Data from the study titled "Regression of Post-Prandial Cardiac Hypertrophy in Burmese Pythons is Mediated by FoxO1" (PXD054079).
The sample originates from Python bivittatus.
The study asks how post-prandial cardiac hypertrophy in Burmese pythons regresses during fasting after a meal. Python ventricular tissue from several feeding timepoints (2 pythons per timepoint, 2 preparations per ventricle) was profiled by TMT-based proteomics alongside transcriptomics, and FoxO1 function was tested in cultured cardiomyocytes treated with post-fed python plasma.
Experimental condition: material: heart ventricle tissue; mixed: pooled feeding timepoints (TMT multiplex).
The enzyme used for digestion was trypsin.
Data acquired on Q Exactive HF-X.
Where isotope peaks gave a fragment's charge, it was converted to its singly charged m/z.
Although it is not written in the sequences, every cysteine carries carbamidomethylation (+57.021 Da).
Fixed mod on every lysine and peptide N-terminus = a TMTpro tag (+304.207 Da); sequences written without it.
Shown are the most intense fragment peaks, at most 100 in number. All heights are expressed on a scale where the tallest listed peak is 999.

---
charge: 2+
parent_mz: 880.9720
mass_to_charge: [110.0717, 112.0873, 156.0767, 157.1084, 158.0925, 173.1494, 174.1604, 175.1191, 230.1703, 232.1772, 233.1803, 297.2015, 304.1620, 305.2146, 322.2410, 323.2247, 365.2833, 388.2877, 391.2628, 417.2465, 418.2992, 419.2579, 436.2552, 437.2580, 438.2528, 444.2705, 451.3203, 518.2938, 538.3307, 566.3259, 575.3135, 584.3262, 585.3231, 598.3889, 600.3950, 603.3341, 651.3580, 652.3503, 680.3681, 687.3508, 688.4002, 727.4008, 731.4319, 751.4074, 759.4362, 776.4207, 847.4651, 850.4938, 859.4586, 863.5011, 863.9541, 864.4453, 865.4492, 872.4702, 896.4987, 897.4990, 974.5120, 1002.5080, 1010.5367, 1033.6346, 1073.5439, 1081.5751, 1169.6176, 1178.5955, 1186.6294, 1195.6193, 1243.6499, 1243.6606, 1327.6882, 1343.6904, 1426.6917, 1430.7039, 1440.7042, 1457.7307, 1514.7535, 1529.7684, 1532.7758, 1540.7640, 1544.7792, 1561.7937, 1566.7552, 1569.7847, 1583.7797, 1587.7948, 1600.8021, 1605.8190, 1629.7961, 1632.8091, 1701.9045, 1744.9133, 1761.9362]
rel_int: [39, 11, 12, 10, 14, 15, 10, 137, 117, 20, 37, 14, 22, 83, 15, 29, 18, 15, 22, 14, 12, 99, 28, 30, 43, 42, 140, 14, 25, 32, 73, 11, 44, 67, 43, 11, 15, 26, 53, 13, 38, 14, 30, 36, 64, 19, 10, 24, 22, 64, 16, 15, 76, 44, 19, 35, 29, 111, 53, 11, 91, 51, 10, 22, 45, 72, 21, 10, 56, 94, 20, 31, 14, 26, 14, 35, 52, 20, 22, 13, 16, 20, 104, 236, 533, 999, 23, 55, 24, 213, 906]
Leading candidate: NFNANHALGTLER 99%
Mods: only the fixed ones
Share of listed intensity explained: 23%
Labelled peaks:
110.07  imm H
112.09  imm R-NH3
157.11  y1-H2O
158.09  y1-NH3
175.12  y1
304.16  y2
305.21  tag ion
391.26  a1
417.25  y3
419.26  b1
518.29  y4
538.33  a2
566.33  b2
575.31  y5
680.37  b3
688.40  y6
751.41  b4
759.44  y7
865.45  b5
896.50  y8
974.51  a6
1002.51  b6
1010.54  y9
1073.54  b7
1081.58  y10
1178.60  y11-NH3
1186.63  b8
1195.62  y11
1243.65  b9